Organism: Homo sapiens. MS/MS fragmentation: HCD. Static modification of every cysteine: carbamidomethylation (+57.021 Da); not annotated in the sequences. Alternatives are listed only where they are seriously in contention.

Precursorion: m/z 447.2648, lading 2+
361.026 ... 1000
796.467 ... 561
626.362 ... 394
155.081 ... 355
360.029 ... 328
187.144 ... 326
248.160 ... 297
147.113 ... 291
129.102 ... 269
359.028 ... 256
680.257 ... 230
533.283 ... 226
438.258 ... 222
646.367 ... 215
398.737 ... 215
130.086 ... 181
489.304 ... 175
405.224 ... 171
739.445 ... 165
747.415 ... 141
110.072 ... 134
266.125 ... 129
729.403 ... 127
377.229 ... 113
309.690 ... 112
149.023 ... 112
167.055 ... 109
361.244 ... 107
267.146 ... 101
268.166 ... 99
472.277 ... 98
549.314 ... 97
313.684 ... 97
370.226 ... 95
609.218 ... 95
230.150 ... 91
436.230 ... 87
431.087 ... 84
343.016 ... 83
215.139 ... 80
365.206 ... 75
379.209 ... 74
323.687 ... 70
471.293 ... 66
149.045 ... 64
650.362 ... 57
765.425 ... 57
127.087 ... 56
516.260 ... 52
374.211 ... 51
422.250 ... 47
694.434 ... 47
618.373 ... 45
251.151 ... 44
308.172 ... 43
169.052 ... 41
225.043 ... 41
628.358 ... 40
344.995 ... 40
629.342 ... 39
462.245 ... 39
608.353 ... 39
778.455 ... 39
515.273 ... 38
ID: PGLHQLTK (almost certain)
Modifications: none
Chemical formula: C40H68N12O11
Explained intensity: 68%
Taxon: Homo sapiens
Fragment matches: 110.072 [H immonium]; 127.087 [a2]; 129.102 [y1-H2O]; 130.086 [y1-NH3]; 147.113 [y1]; 155.081 [b2]; 187.144 [int LT-CO]; 215.139 [int LT]; 230.150 [y2-H2O]; 248.160 [y2]; 251.151 [int LH]; 266.125 [int HQ]; 267.146 [b5²⁺]; 268.166 [b3]; 308.172 [int GLH]; 313.684 [y5²⁺]; 323.687 [b6²⁺]; 361.244 [y3]; 365.206 [b7-H2O²⁺]; 370.226 [y6²⁺]; 374.211 [b7²⁺]; 377.229 [a4]; 379.209 [int LHQ]; 398.737 [y7²⁺]; 405.224 [b4]; 436.230 [int GLHQ]; 438.258 [prec-H2O²⁺]; 471.293 [y4-H2O]; 472.277 [y4-NH3]; 489.304 [y4]; 515.273 [b5-H2O]; 516.260 [b5-NH3]; 533.283 [b5]; 608.353 [y5-H2O]; 618.373 [a6]; 626.362 [y5]; 628.358 [b6-H2O]; 629.342 [b6-NH3]; 646.367 [b6]; 729.403 [b7-H2O]; 739.445 [y6]; 747.415 [b7]; 778.455 [y7-H2O]; 796.467 [y7]